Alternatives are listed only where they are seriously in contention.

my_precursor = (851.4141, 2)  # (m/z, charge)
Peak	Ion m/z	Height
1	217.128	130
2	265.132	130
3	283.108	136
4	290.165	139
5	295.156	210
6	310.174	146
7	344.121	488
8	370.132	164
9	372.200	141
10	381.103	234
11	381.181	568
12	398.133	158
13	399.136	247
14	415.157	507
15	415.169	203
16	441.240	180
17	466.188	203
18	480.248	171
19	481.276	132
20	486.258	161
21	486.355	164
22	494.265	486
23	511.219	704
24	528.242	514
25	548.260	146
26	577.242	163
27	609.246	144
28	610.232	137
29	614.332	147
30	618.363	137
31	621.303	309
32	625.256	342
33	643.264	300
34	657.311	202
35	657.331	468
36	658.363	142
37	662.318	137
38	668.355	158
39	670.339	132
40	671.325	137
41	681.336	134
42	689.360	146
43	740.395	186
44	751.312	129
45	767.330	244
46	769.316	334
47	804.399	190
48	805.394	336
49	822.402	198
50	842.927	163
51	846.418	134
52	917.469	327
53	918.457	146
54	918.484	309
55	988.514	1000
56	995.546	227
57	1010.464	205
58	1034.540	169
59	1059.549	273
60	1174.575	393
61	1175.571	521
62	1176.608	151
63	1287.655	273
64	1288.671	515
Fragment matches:
  381.181 y3
  494.265 y4
  657.331 y5
  804.399 y6
  917.469 y7
  988.514 y8
  1059.549 y9
  1174.575 y10
  1287.655 y11
  344.121 b3
  415.157 b4
  528.242 b5
  643.264 b6
  740.395 y6-CH4SO
  486.258 y8-NH3²⁺
  398.133 b4-NH3
  511.219 b5-NH3
  625.256 b6-H2O
  767.330 b8-H2O
  1175.571 y10 iso1
Best hit: NNDALDAALFYLSM(ox)K, 0.99
Molecular formula: C75H116N18O25S | Calculated mass: 1700.8080 Da | Matched intensity: 50% | Bonds covered: 10 of 14 | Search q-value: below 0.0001 | From protein: DmX-like protein 2 (DMXL2, Q8TDJ6) | Neutral mass: 1700.814 Da

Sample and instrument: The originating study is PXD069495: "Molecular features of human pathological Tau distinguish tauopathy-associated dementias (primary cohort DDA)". Sample from Homo sapiens. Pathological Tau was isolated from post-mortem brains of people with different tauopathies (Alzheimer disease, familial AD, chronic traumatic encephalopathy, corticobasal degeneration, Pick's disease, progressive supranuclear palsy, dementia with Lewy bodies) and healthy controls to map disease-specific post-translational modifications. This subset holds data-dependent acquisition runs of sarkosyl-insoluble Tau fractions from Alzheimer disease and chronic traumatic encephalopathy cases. Sample details: material: cerebral cortex; clinical group: chronic traumatic encephalopathy; extract: sarkosyl-insoluble fraction. Digestion of the proteins employed trypsin. MS instrument: timsTOF Pro.